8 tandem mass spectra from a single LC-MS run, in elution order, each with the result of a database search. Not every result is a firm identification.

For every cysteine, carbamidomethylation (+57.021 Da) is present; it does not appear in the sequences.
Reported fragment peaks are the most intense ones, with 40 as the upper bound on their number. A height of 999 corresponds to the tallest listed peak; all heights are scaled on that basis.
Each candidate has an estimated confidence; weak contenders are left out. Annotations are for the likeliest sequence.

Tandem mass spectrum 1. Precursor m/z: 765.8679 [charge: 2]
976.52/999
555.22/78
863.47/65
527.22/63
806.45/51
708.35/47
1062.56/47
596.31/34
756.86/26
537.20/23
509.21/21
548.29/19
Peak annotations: y10 at 976.52 | b6 at 555.22 | y9 at 863.47 | a6 at 527.22 | y8 at 806.45 | y15^2+ at 708.35 | y6 at 596.31 | p-18^2+ at 756.86 | b6-18 at 537.20
ID: DGTSGHP[+15.9949]GPIGPP[+15.9949]GPR (confidence 35%)

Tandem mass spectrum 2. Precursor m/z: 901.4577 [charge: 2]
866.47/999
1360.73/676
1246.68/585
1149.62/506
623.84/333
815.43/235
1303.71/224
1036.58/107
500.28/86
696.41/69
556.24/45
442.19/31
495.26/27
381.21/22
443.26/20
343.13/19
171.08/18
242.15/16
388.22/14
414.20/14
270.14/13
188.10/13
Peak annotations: y10 at 866.47 | y16 at 1360.73 | y14 at 1246.68 | y13 at 1149.62 | y14^2+ at 623.84 | y19^2+ at 815.43 | y15 at 1303.71 | y12 at 1036.58 | y6 at 500.28 | y8 at 696.41 | b7 at 556.24 | b5 at 442.19 | internal-PP[+15.9949]GL at 381.21 | y5 at 443.26 | b4 at 343.13 | internal-P[+15.9949]G at 171.08 | a5 at 414.20 | internal-P[+15.9949]GV at 270.14
ID: GDP[+15.9949]GVGGPP[+15.9949]GLP[+15.9949]GPVGPAGAK (confidence 70%)

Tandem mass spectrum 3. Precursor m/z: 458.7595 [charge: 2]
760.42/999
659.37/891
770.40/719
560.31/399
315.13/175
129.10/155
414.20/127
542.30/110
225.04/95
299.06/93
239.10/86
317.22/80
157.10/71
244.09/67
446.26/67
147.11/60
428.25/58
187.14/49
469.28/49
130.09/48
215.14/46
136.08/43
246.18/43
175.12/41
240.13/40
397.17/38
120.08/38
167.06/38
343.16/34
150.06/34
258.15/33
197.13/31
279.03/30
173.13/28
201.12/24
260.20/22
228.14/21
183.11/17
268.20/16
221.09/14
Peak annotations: y7 at 760.42 | y6 at 659.37 | b7 at 770.40 | y5 at 560.31 | internal-NEA at 315.13 | a1 at 129.10 | internal-VNEA at 414.20 | y3 at 317.22 | b1 at 157.10 | internal-NE at 244.09 | y4 at 446.26 | y1 at 147.11 | y4-18 at 428.25 | y1-17 at 130.09 | y2 at 246.18 | b2-18 at 240.13 | internal-VNE at 343.16 | b2 at 258.15 | internal-TV-28 at 173.13 | internal-TV at 201.12 | internal-TV-18 at 183.11
ID: [+43.0058]-LTVNEAVK (confidence 90%)
Mods: carbamylation on the N-terminus | Molecular formula: C39H69N11O14 | Mass error: +2.1 ppm

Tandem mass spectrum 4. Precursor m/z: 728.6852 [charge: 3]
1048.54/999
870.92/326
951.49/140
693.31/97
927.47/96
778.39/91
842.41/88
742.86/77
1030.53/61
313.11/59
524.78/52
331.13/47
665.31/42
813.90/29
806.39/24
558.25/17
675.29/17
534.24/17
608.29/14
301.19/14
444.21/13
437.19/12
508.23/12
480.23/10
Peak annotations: y10 at 1048.54 | y19^2+ at 870.92 | y9 at 951.49 | y20^2+ at 927.47 | y16^2+ at 778.39 | y18^2+ at 842.41 | y15^2+ at 742.86 | y10-18 at 1030.53 | b3-18 at 313.11 | y10^2+ at 524.78 | b3 at 331.13 | y17^2+ at 813.90 | b6 at 558.25 | b4 at 444.21
ID: [+43.0058]-GTELGGAAGQGGHPPGYTSLASR (confidence 35%)

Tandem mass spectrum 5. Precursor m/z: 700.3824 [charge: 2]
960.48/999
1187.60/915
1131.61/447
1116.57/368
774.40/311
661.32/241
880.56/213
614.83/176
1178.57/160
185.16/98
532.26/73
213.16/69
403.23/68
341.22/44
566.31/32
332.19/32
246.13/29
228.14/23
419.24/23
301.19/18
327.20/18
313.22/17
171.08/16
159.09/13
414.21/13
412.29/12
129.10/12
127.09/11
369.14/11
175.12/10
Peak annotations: y8 at 960.48 | y11 at 1187.60 | y10 at 1116.57 | y7 at 774.40 | y6 at 661.32 | a2 at 185.16 | b2 at 213.16 | y4 at 403.23 | b4 at 341.22 | y3 at 332.19 | internal-AGV at 228.14 | a4 at 313.22 | imm(W) at 159.09 | internal-AGVW at 414.21 | y1-18 at 129.10
ID: VIAGVWLEEAGQK (confidence 99%)
Mods: none | Molecular formula: C64H102N16O19 | Mass error: -0.3 ppm | Termini: one end was not made by the enzyme

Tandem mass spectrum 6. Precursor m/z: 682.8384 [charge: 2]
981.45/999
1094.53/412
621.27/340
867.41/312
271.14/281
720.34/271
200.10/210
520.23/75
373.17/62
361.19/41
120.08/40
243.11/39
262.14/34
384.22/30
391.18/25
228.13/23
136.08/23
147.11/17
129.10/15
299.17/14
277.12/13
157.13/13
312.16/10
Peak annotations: y8 at 981.45 | y9 at 1094.53 | y5 at 621.27 | y7 at 867.41 | b3 at 271.14 | y6 at 720.34 | b2 at 200.10 | y4 at 520.23 | y3-18 at 373.17 | internal-NFV at 361.19 | imm(F) at 120.08 | y2 at 262.14 | b4 at 384.22 | y3 at 391.18 | internal-IN at 228.13 | y1 at 147.11 | y1-18 at 129.10 | internal-AIN at 299.17
ID: [+43.0058]-GVAINFVTEEDK (confidence 85%)
Mods: carbamylation on the N-terminus | Molecular formula: C59H93N15O22 | Mass error: +0.2 ppm

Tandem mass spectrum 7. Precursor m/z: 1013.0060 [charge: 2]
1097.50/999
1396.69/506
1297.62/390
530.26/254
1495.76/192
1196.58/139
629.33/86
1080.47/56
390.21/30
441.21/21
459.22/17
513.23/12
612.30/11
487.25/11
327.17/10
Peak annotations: y9 at 1097.50 | y12 at 1396.69 | y11 at 1297.62 | b5 at 530.26 | y13 at 1495.76 | y10 at 1196.58 | b6 at 629.33 | y9-17 at 1080.47 | y3 at 390.21 | b4-18 at 441.21 | b4 at 459.22 | b5-17 at 513.23 | b6-17 at 612.30 | b3-18 at 327.17
ID: [+43.0058]-TVTNAVVTVPAYFNDSQR (confidence 30%)

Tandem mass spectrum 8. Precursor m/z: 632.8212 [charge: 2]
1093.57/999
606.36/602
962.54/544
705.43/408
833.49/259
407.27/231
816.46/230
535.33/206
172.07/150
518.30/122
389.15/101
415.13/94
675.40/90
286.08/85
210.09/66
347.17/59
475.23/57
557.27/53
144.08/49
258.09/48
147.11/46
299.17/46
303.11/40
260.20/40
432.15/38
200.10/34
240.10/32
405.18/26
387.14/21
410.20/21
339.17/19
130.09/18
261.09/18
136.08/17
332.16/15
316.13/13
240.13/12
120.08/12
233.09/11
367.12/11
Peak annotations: y9 at 1093.57 | y5 at 606.36 | y8 at 962.54 | y6 at 705.43 | y7 at 833.49 | y3 at 407.27 | y7-17 at 816.46 | y4 at 535.33 | b1 at 172.07 | y4-17 at 518.30 | internal-MEQ at 389.15 | b3-17 at 415.13 | b2-17 at 286.08 | internal-AQF at 347.17 | a1 at 144.08 | y1 at 147.11 | internal-QVA at 299.17 | b2 at 303.11 | y2 at 260.20 | b3 at 432.15 | internal-AQ at 200.10 | y1-17 at 130.09 | internal-ME at 261.09 | imm(F) at 120.08 | internal-ME-28 at 233.09
ID: [+43.0058]-QMEQVAQFLK (confidence 85%)
Mods: carbamylation on the N-terminus | Molecular formula: C55H89N15O17S | Mass error: -0.2 ppm

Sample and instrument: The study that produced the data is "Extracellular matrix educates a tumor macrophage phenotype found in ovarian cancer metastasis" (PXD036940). Sample species: Homo sapiens. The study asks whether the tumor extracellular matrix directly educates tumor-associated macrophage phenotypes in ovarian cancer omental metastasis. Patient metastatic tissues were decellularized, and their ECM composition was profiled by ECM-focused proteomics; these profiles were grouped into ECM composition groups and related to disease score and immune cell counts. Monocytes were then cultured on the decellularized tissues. Experimental condition: clinical group: ovarian cancer metastasis; extract: ECM enrichment, urea solubilization, trypsin digest. Peptides were generated by digestion with trypsin. Instrument for these spectra: Q Exactive.